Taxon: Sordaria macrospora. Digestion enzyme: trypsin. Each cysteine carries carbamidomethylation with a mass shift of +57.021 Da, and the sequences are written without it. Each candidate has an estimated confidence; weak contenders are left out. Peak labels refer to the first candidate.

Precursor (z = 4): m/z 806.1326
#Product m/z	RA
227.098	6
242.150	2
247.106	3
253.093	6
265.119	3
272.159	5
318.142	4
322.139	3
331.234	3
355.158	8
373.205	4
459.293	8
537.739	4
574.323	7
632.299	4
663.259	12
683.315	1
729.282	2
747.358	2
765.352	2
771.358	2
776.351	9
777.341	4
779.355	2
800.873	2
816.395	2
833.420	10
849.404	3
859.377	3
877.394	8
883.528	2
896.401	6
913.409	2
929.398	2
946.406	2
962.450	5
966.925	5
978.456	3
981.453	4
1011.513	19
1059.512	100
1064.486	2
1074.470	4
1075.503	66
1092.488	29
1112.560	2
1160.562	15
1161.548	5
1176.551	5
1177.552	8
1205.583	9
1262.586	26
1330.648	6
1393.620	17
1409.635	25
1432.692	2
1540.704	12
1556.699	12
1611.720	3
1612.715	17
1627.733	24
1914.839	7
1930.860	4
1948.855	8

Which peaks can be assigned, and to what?
- 1059.512: y9
- 1092.488: b9
- 1262.586: b11
- 1409.635: b12
- 1627.733: b14
- 1160.562: y10
- 663.259: b5
- 1556.699: b13
- 833.420: y7
- 776.351: b6
- 1205.583: b10
- 459.293: y4
- 1948.855: b17
- 877.394: b7
- 574.323: y5
- 253.093: b2
- 272.159: internal-TGL
- 962.450: y8
- 1930.860: b17-H2O
- 537.739: b9-H2O(2+)
- 1074.470: b9-H2O
- 849.404: a7
- 247.106: internal-YT-H2O
- 331.234: y3
- 859.377: b7-H2O
- 265.119: internal-YT
- 322.139: internal-YTG
- 1064.486: a9
- 816.395: y7-NH3
- 946.406: b8-H2O
- 242.150: internal-QI

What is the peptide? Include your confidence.
HDWSHITSQIGM[+15.9949]FAYTGLTPEQMDQLAK
Confidence: almost certain
Other contenders: none close

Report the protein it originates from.
Aspartate aminotransferase (SMACR_08142, A0A8S8ZH96), residues 370 to 397.

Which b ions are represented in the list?
b2, b5, b6, b7, b9, b10, b11, b12, b13, b14 and b17.

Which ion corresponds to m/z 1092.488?
m/z 1092.488: b9, the first 9 residues (HDWSHITSQ), charge 1+.